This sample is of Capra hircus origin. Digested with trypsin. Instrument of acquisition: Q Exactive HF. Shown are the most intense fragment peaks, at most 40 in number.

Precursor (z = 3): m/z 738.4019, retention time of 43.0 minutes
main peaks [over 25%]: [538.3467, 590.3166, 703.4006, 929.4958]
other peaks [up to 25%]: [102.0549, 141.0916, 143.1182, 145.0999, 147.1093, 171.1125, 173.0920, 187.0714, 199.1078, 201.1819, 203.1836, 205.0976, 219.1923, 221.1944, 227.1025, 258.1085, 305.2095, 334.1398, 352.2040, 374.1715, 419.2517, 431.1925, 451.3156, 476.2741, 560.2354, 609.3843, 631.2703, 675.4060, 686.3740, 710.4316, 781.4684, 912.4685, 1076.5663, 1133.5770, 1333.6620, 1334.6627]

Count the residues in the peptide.
It contains 16 residues.

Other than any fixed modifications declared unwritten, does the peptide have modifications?
The answer is yes: an iTRAQ 8-plex tag on the N-terminus and an iTRAQ 8-plex tag on K16.

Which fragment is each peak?
451.3156	y1
538.3467	y2
609.3843	y3
710.4316	y4
781.4684	y5
419.2517	b1
476.2741	b2
590.3166	b3
703.4006	b4
929.4958	b6
1076.5663	b7
1133.5770	b8
1333.6620	b10
686.3740	b4-NH3
912.4685	b6-NH3
675.4060	a4
143.1182	int AV-CO
171.1125	int AV
173.0920	int AT
187.0714	int GE
199.1078	int PE-CO
205.0976	int FG
227.1025	int PE
258.1085	int GEA
334.1398	int EFG
374.1715	int PEF
431.1925	int PEFG
560.2354	int PEFGE
631.2703	int PEFGEA
102.0549	E immonium
305.2095	whole tag
1334.6627	b10 M+1

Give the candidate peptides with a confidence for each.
{"(+304.21)-NGNLPEFGEAVATASK(+304.21)": "confident"}

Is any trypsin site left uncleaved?
None present.

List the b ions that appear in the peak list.
b1, b2, b3, b4, b6, b7, b8 and b10.

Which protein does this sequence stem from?
Talin 1 (TLN1, A0A452DTD0), residues 1433 to 1448 (shared; other genes: 1).

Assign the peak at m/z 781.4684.
Ion: y5. m/z: 781.4684. Corresponds to the last 5 residues (ATASK), charge 1+.